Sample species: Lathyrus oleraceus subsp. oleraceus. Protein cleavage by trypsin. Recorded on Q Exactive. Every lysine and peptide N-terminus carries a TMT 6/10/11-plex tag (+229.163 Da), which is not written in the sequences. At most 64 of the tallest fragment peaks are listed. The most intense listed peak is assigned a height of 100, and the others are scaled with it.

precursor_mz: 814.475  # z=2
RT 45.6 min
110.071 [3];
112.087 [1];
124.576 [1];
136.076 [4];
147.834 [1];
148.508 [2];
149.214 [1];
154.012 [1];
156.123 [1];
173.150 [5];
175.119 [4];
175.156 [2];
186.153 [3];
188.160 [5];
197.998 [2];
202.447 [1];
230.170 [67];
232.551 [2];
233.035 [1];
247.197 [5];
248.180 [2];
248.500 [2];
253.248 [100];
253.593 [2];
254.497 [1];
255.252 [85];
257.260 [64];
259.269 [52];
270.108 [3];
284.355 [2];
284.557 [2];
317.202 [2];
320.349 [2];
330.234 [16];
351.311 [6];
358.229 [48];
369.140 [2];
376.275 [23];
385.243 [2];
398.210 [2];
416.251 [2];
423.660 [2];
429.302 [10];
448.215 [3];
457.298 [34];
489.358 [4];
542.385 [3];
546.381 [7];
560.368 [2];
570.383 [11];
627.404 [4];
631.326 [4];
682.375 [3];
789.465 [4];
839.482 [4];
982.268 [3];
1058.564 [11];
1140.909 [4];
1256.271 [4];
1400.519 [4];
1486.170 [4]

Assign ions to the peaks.
230.170  whole tag
358.229  b1
457.298  b2
376.275  y1
330.234  a1
1058.564  y8
570.383  b3
429.302  a2
546.381  y3
489.358  y2
839.482  b6
789.465  y5
627.404  b4
542.385  a3
270.108  internal-GPD

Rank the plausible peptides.
QVIGPDENGIK 0.99

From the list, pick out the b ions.
b1, b2, b3, b4 and b6.

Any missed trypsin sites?
No missed sites.